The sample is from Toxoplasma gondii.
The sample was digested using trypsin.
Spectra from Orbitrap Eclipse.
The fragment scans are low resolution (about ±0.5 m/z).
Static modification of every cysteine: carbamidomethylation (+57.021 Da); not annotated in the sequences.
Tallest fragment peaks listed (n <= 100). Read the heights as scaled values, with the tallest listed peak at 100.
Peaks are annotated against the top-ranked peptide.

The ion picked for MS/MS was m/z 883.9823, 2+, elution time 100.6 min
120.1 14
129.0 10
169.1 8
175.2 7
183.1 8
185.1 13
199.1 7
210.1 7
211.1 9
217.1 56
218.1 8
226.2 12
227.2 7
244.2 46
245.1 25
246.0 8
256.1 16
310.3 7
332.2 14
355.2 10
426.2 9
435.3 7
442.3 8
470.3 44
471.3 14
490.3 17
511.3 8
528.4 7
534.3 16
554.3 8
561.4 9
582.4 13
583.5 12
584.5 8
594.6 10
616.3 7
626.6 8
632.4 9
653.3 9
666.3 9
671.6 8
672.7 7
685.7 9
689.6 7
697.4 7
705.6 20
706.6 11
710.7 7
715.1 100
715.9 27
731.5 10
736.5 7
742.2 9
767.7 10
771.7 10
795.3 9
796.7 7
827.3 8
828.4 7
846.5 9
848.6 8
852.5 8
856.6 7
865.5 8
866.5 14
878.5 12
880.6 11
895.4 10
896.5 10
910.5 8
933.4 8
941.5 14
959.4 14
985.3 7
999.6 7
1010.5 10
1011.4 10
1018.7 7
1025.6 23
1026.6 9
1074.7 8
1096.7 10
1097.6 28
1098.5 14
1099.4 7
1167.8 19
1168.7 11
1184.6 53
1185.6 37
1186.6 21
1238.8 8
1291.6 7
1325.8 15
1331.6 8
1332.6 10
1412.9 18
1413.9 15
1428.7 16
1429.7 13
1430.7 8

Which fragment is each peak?
175.2 y1 +R
490.3 y4 +PFA
561.4 y5 +A
632.4 y6 +A
731.5 y7 +V
878.5 y8 +F
1025.6 y9 +F
1096.7 y10 +A
1167.8 y11 +A
1238.8 y12 +A
1325.8 y13 +S
1412.9 y14 +S
848.6 y17++ +LAV
185.1 b2 +AL
256.1 b3 +A
355.2 b4 +V
442.3 b5 +S
671.6 b8 +SAA
511.3 b6-H2O
582.4 b7-H2O
1018.7 b11-H2O
120.1 imm F
1026.6 y9 M+1
1168.7 y11 M+1
1413.9 y14 M+1

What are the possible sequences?
ALAVSSAAAFFVAAPFAR - secure

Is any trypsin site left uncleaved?
None were missed.

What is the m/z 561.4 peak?
For m/z 561.4, the assignment is y5: the last 5 residues (APFAR), charge 1+.